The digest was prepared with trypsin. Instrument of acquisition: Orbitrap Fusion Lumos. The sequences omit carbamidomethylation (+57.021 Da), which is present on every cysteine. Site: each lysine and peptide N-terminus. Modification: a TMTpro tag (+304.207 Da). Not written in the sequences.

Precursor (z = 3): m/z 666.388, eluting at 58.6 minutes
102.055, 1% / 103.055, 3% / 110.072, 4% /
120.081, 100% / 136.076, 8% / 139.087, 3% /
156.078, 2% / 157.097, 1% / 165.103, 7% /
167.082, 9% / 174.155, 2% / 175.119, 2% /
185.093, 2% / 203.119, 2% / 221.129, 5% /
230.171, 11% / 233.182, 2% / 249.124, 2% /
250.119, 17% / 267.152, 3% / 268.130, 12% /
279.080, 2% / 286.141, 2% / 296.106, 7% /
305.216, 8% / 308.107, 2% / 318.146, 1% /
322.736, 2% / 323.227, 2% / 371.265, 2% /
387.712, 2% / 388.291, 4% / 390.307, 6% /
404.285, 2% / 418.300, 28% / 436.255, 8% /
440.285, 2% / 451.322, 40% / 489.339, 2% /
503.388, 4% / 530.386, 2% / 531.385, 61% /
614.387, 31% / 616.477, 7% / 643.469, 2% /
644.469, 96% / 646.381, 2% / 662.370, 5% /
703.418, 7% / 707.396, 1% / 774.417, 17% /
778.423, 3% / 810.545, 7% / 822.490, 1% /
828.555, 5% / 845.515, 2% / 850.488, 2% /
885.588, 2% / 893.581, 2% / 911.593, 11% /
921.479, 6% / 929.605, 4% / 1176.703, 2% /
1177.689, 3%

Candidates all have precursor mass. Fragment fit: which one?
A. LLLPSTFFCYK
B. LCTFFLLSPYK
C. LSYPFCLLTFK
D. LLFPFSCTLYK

A
Looking at matched b and y ions, we get 10 for A, 3 for B, 2 for C and 4 for D.

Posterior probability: 0.99
What each peak is: 120.08: imm. F | 136.08: imm. Y | 157.10: int PS-CO | 167.08: int PS-H2O | 185.09: int PS | 221.13: int TF-CO | 249.12: int TF | 268.13: int PST-H2O | 286.14: int PST | 305.22: tag ion | 308.11: int FC | 387.71: y3++ | 390.31: a1+ | 418.30: b1+ | 451.32: y1+ | 503.39: a2+ | 531.39: b2+ | 614.39: y2+ | 616.48: a3+ | 644.47: b3+ | 774.42: y3+ | 810.55: b5-H2O+ | 828.56: b5+ | 911.59: b6-H2O+ | 921.48: y4+ | 929.61: b6+